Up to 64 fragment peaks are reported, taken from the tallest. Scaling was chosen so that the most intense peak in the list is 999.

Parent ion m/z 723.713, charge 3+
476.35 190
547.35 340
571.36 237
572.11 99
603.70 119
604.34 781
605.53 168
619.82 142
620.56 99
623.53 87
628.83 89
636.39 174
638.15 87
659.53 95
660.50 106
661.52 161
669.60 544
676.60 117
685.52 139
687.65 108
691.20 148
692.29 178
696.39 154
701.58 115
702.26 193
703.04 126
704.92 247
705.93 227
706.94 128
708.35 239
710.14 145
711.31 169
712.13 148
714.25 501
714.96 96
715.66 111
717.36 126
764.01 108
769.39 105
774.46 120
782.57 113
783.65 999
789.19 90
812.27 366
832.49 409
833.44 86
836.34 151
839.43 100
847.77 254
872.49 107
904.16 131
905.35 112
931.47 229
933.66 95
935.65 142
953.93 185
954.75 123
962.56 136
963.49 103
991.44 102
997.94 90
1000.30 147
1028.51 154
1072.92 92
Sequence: GLETDKVGLDPIVDLGADDAR, 90%
Modified residues: none; Calculated monoisotopic mass: 2168.0961 Da; Matched intensity: 51%; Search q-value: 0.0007; Precursor neutral mass: 2168.117 Da
Interpreted peaks:
b15++: 783.65
y6: 604.34
b13++: 669.60
y14++: 714.25
y8: 832.49
b16++: 812.27
y5: 547.35
b17++: 847.77
y11++: 571.36
y9: 931.47
y4: 476.35
y6 M+1: 605.53
b10: 1028.51
y19++: 1000.30
y18++: 935.65
y13++: 685.52
b19++: 962.56
y7: 717.36
y12++: 628.83
y8 M+1: 833.44

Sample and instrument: Species in the dataset: Bathymodiolus thermophilus and Bathymodiolus azoricus. Protein cleavage by trypsin. The fragment scans are low resolution (about ±0.5 m/z).